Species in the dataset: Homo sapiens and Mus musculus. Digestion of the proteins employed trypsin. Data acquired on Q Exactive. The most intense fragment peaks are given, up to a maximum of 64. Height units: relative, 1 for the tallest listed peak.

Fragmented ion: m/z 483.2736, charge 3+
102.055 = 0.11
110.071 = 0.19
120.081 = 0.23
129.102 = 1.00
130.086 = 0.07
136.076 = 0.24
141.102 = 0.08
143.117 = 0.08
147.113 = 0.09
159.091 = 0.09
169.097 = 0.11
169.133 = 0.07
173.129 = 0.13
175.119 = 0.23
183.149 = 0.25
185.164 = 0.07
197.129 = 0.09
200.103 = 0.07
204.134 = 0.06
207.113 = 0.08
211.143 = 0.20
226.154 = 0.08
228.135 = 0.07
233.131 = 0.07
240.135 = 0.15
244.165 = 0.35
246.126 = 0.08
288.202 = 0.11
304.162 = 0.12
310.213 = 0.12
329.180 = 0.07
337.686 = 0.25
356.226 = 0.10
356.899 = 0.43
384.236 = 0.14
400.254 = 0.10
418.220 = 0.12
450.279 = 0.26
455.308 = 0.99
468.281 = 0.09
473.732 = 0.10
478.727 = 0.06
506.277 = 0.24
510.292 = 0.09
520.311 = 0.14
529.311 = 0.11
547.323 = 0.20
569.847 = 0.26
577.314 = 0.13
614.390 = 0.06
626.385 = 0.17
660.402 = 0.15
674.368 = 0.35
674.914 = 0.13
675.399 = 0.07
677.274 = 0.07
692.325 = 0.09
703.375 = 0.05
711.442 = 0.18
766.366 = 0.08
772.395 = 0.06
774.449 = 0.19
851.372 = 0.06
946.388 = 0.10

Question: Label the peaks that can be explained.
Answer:
* 147.113 = y1 +K
* 204.134 = y2 +G
* 506.277 = y5 +ACK
* 577.314 = y6 +A
* 674.368 = y7 +P
* 337.686 = y7^2
* 400.254 = b4
* 547.323 = b5 +F
* 660.402 = b6 +L
* 774.449 = b7 +N
* 129.102 = y1-H2O
* 130.086 = y1-NH3
* 529.311 = b5-H2O
* 240.135 = int(PAA)
* 120.081 = immonium F

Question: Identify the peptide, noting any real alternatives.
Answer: KATVFLNPAACKGK
P(correct): 99%
Lower-ranked matches: none in contention

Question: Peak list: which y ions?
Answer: y1, y2, y5, y6 and y7.